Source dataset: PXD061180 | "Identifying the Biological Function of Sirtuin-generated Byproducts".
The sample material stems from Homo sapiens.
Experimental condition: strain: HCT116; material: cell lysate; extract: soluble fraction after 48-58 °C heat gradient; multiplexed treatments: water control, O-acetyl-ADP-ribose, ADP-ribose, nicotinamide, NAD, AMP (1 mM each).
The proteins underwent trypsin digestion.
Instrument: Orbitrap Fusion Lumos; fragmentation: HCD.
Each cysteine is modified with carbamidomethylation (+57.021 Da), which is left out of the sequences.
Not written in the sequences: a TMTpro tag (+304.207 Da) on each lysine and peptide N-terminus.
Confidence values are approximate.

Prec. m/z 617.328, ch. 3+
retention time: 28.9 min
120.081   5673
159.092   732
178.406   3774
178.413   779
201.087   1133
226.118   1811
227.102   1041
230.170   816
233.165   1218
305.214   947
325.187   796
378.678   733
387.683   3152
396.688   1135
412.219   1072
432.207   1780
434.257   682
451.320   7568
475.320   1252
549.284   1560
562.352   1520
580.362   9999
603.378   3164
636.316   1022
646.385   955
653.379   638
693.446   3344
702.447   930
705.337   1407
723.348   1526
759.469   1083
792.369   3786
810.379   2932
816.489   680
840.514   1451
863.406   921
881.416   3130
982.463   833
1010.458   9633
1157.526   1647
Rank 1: EDSSSAEFLEK, probability 99%
Intensity explained: 69%; Bond coverage: 10 of 10; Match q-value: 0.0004; Source protein: Sorting nexin-1 (SNX1, Q13596); Residues: 227-237; Taxon: Homo sapiens; Neutral mass: 1848.962 Da
Peak annotations: 120.08 = imm. F, 201.09 = int(AE), 305.21 = tag ion, 434.26 = b1, 451.32 = y1, 549.28 = b2, 562.35 = y2-H2O, 580.36 = y2, 636.32 = b3, 693.45 = y3, 705.34 = b4-H2O, 723.35 = b4, 792.37 = b5-H2O, 810.38 = b5, 840.51 = y4, 863.41 = b6-H2O, 881.42 = b6, 982.46 = a7, 1010.46 = b7, 1157.53 = b8